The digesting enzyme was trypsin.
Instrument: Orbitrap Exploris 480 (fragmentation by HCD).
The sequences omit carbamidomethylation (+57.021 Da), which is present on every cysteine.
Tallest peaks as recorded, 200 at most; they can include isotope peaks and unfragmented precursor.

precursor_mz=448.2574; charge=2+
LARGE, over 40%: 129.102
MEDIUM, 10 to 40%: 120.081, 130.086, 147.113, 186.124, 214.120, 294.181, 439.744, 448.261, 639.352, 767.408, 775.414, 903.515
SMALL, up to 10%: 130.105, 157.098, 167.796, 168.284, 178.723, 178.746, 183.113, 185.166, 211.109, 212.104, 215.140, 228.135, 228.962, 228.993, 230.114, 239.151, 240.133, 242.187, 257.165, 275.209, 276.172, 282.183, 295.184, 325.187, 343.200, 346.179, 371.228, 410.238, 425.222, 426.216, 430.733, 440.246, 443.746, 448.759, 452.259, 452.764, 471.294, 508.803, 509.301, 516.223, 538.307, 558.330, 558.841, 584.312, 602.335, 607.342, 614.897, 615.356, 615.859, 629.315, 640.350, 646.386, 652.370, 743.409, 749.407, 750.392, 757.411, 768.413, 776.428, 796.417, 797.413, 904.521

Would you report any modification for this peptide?
Modifications to report: none.

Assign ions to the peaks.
[(120.081, "Imm-F"), (129.102, "y1-H2O"), (130.086, "y1-NH3"), (130.105, "y1-H2O iso1"), (147.113, "y1"), (239.151, "b2-H2O"), (240.133, "b2-NH3"), (257.165, "b2"), (276.172, "y2-H2O"), (294.181, "y2"), (295.184, "y2 iso1"), (325.187, "QTL-H2O internal"), (343.200, "QTL internal"), (346.179, "TLM internal"), (425.222, "y3"), (439.744, "precursor-NH3++"), (440.246, "precursor-NH3++ iso1"), (448.261, "precursor++"), (448.759, "precursor++ iso1"), (471.294, "b4"), (538.307, "y4"), (602.335, "b5"), (639.352, "y5"), (640.350, "y5 iso1"), (749.407, "b6"), (750.392, "y6-NH3"), (767.408, "y6"), (768.413, "y6 iso1")]

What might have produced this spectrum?
KQTLMFK, probability 99%

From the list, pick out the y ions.
y1, y2, y3, y4, y5 and y6.

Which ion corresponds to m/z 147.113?
m/z 147.113 is labelled y1, which refers to the last residue (K), charge 1+.

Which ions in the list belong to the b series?
b2, b4, b5 and b6.